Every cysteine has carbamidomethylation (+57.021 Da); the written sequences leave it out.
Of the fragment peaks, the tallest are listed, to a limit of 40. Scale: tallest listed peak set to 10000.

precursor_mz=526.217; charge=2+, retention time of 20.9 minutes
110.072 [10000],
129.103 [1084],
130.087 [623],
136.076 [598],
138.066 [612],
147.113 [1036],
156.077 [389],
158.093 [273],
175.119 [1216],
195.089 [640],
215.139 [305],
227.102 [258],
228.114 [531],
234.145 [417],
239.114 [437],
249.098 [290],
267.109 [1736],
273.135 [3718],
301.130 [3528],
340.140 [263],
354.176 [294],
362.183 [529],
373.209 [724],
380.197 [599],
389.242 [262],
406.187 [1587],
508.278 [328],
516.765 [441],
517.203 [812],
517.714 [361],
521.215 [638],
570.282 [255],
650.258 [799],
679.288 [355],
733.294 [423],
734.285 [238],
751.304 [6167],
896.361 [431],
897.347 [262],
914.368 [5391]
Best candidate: HYTEDCAR
Confidence: 0.99
Could also be: nothing close
Mods: only the fixed ones | Molecular formula: C42H62N14O16S | Backbone bonds with an ion: 6 of 7 | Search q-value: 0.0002 | Source protein: SUMO-activating enzyme subunit 1 (CCDC9, A0A8V0Y3F7) | Location: 265-272 | Observed mass: 1050.419 Da | Residues whose order the peaks leave open: C6-A7
Explained peaks:
110.072  immonium H
136.076  immonium Y
158.093  y(1)-17
175.119  y(1)
273.135  a(2)
301.130  b(2)
406.187  y(3)
521.215  y(4)
650.258  y(5)
733.294  y(6)-18
734.285  y(6)-17
751.304  y(6)
896.361  y(7)-18
897.347  y(7)-17
914.368  y(7)

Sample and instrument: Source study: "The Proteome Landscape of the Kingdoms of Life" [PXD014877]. Conditions of this sample: organism: Gallus gallus; fraction: high-pH fraction 7. Protease: trypsin. Data were collected with HCD fragmentation on Q Exactive.